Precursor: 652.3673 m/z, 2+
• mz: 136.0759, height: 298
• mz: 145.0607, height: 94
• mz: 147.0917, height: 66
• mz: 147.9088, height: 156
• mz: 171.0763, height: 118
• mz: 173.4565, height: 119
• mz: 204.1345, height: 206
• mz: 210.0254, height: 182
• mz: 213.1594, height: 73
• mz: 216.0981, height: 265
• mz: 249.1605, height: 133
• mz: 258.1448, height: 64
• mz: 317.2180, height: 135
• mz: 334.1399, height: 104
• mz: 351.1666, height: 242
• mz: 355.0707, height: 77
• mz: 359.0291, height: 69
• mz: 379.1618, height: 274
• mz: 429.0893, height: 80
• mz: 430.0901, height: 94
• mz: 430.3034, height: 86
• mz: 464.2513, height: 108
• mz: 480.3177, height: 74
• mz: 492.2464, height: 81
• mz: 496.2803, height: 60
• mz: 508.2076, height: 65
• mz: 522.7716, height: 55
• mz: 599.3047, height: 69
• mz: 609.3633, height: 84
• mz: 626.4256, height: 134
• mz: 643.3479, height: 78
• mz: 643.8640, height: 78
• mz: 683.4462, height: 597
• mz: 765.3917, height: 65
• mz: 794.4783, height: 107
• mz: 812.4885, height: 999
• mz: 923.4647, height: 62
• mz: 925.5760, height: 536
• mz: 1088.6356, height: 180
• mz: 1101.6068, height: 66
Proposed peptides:
#1 SGAYIEGPVLIGK	50%
#2 SGAYLEGPVIIGK	50%
Ion assignments (first sequence):
204.1345 y(2)
317.2180 y(3)
430.3034 y(4)
626.4256 y(6)
683.4462 y(7)
812.4885 y(8)
925.5760 y(9)
1088.6356 y(10)
145.0607 b(2)
216.0981 b(3)
379.1618 b(4)
492.2464 b(5)
794.4783 y(8)-H2O
351.1666 a(4)
464.2513 a(5)
213.1594 VL internal
480.3177 PVLIG internal
136.0759 imm. Y

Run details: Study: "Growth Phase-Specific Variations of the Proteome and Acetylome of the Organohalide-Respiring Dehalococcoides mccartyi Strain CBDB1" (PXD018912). Sample organism: Dehalococcoides mccartyi CBDB1. Experimental condition: strain: CBDB1; material: cells; medium: carbonate-buffered synthetic medium with acetate, hydrogen and 1,2,3-trichlorobenzene. The enzyme used for digestion was trypsin.